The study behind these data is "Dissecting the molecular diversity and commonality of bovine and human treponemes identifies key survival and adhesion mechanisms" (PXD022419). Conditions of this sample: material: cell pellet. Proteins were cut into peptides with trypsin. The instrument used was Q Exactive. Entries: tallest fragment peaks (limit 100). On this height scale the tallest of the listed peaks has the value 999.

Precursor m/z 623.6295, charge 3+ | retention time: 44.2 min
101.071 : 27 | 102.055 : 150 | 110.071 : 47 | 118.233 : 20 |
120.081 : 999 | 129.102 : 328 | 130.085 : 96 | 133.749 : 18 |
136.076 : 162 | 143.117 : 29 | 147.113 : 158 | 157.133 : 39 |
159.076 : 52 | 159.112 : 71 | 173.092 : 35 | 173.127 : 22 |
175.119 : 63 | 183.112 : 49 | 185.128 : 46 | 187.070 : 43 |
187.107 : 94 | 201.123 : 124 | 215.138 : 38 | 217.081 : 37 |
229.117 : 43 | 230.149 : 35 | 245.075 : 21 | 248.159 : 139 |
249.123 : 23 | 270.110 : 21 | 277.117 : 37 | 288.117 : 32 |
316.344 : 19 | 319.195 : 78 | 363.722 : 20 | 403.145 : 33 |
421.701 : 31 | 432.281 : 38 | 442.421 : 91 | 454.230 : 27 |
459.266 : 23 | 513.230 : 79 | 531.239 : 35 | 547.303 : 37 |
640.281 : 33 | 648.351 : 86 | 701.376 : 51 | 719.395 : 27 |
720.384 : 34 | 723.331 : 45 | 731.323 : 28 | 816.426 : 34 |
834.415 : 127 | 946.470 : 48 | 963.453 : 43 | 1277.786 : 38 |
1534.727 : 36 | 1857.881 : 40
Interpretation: EVKDEGTFEDATDIATK [firm]
Matched intensity: 70%
Bond coverage: 10 of 16
Neutral mass: 1867.867 Da
Order not fixed by the main ion series: E1-V2, K3-F8
Fragment assignments:
- 120.081: Imm-F
- 129.102: y1-H2O
- 147.113: y1
- 102.055: a1
- 248.159: y2
- 834.415: y8
- 201.123: a2
- 130.085: y1-NH3
- 648.351: y6
- 319.195: y3
- 159.076: int GT
- 701.376: y7-H2O
- 185.128: int IA
- 229.117: b2
- 187.070: int EG
- 963.453: y9
- 157.133: int IA-CO
- 432.281: y4
- 547.303: y5
- 277.117: int FE
- 217.081: int TD
- 173.092: int AT
- 230.149: y2-H2O
- 640.281: b6-H2O
- 403.145: int DEGT
- 288.117: int EGT
- 719.395: y7
- 454.230: b4-H2O
- 249.123: int TF
- 245.075: int DE